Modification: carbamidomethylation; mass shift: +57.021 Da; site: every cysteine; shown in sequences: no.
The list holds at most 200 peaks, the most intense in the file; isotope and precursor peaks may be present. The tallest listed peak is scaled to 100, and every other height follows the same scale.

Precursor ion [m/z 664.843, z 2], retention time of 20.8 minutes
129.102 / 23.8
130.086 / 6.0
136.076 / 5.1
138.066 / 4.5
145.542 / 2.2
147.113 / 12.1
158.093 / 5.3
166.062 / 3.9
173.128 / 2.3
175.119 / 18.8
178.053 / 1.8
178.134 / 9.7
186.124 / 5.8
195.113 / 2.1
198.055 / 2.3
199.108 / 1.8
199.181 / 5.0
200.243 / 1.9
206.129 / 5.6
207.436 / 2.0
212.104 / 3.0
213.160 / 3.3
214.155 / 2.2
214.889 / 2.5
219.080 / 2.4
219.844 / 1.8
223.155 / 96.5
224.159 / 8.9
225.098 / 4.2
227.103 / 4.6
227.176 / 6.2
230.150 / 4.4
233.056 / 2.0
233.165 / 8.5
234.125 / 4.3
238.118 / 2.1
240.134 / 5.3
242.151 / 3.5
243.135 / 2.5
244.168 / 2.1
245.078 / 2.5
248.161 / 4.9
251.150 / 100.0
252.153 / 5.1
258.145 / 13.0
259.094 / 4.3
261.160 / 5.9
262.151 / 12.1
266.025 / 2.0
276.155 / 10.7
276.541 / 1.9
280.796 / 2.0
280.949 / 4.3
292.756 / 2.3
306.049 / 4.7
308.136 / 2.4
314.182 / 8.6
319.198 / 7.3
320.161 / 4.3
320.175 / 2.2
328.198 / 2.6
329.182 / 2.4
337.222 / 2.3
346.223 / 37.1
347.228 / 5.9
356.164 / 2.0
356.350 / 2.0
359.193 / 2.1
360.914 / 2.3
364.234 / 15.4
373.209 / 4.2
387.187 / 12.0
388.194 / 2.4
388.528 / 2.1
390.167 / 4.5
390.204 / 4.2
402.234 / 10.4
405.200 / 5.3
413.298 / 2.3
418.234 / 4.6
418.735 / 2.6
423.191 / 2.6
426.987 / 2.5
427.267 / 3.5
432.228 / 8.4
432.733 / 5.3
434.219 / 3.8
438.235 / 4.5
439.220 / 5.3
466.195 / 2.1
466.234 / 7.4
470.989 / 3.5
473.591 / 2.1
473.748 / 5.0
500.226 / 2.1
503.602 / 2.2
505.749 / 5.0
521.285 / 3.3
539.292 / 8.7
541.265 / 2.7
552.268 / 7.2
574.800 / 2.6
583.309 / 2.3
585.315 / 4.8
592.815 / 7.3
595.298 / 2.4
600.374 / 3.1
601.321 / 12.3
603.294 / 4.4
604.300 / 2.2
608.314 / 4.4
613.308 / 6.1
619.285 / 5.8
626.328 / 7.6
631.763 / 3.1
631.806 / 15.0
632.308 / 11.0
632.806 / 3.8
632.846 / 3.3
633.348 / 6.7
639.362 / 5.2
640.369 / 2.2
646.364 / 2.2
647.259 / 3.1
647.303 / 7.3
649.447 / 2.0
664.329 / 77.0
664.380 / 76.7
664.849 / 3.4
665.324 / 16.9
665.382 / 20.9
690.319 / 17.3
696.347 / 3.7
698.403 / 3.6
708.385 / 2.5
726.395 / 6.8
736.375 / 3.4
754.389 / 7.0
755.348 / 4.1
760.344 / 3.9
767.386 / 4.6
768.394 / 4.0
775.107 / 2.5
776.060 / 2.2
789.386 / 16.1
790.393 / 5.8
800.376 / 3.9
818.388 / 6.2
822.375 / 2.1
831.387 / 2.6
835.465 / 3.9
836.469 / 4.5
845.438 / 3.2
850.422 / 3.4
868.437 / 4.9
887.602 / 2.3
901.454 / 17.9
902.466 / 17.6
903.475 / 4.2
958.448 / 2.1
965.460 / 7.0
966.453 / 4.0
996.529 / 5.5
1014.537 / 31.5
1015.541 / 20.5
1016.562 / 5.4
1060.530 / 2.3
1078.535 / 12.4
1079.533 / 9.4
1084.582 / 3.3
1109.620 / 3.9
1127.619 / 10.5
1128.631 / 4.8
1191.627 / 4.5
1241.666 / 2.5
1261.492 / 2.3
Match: HLLFQSHM(ox)ATK
P(correct): 99%
Modifications: oxidation on M8 | Molecular formula: C59H93N17O16S | Calculated mass: 1327.6707 Da | Matched intensity: 47% | Organism: Homo sapiens | Residues the ladder does not order: none
What each peak is: 129.102 (y1-H2O) | 130.086 (y1-NH3) | 147.113 (y1) | 199.181 (LL-CO internal) | 219.080 (M(ox)A internal) | 223.155 (a2) | 224.159 (a2 M+1) | 225.098 (SH internal) | 227.176 (LL internal) | 230.150 (y2-H2O) | 233.165 (LF-CO internal) | 248.161 (y2) | 251.150 (b2) | 252.153 (b2 M+1) | 261.160 (LF internal) | 319.198 (y3) | 346.223 (b3-H2O) | 347.228 (b3-H2O M+1) | 364.234 (b3) | 402.234 (y4-CH4SO) | 432.228 (b7^2) | 432.733 (b7^2 M+1) | 466.234 (y4) | 500.226 (FQSH internal) | 505.749 (b8^2) | 539.292 (y5-CH4SO) | 541.265 (b9^2) | 603.294 (y5) | 604.300 (y5 M+1) | 626.328 (y6-CH4SO) | 632.846 (p-CH4SO^2) | 639.362 (b5) | 640.369 (b5 M+1) | 690.319 (y6) | 698.403 (a6) | 708.385 (b6-H2O) | 726.395 (b6) | 754.389 (y7-CH4SO) | 800.376 (y7-H2O) | 818.388 (y7) | 845.438 (b7-H2O) | 901.454 (y8-CH4SO) | 902.466 (y8-CH4SO M+1) | 903.475 (y8-CH4SO M+2) | 965.460 (y8) | 1014.537 (y9-CH4SO) | 1015.541 (y9-CH4SO M+1) | 1060.530 (y9-H2O) | 1078.535 (y9) | 1079.533 (y9 M+1) | 1127.619 (y10-CH4SO) | 1128.631 (y10-CH4SO M+1) | 1191.627 (y10)

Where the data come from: The sample comes from Homo sapiens. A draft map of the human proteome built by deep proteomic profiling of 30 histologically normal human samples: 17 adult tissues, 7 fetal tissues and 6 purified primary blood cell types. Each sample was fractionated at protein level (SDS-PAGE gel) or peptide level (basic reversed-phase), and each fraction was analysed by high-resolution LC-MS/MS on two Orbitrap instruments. Experimental condition: clinical group: histologically normal; time: fetal; material: ovary; extract: basic reversed-phase peptide fractionation; method: basic reversed-phase fractionation, LTQ Orbitrap Elite; fraction: 13. The peptides result from digestion with trypsin. Fragmentation was carried out by HCD.